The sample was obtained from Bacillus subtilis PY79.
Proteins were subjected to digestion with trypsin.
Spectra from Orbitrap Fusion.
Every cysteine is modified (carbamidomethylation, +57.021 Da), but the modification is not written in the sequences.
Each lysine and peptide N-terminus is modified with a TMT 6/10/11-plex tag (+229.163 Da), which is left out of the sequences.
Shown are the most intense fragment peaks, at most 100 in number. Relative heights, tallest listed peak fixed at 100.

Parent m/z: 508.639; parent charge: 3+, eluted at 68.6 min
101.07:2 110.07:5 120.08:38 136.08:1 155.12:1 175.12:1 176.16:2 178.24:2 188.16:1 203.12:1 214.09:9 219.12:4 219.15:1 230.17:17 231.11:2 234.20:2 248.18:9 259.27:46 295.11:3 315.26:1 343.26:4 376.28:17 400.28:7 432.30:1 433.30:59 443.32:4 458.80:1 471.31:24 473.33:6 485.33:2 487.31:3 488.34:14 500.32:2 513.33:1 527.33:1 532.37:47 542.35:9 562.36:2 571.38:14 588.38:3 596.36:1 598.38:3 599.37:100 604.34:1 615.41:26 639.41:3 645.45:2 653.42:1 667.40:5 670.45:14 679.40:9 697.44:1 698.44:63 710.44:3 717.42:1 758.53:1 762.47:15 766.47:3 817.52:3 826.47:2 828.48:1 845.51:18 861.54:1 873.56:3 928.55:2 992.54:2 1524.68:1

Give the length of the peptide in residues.
Residues: 10.

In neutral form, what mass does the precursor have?
From (m/z − 1.00728) × 3 we get 1522.895 Da.

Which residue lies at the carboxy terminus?
Lysine, written K.

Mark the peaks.
376.28: y1 +K
433.30: y2 +G
532.37: y3 +V
679.40: y4 +M(+15.99)
826.47: y5 +F
343.26: b1 +L
400.28: b2 +G
471.31: b3 +A
599.37: b4 +Q
698.44: b5 +V
845.51: b6 +F
992.54: b7 +M(+15.99)
615.41: y4-CH4SO
762.47: y5-CH4SO
861.54: y6-CH4SO
828.48: b6-NH3
928.55: b7-CH4SO
315.26: a1
443.32: a3
571.38: a4
670.45: a5
817.52: a6
487.31: precursor-CH4SO(3+)
295.11: internal FM(+15.99)
101.07: immonium Q
120.08: immonium F
230.17: cleaved tag

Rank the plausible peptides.
LGAQVFM(+15.99)VGK (prob. 0.99)

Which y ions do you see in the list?
y1, y2, y3, y4 and y5.

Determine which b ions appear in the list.
b1, b2, b3, b4, b5, b6 and b7.

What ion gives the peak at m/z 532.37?
m/z 532.37, ion y3, the last 3 residues (VGK), charge 1+.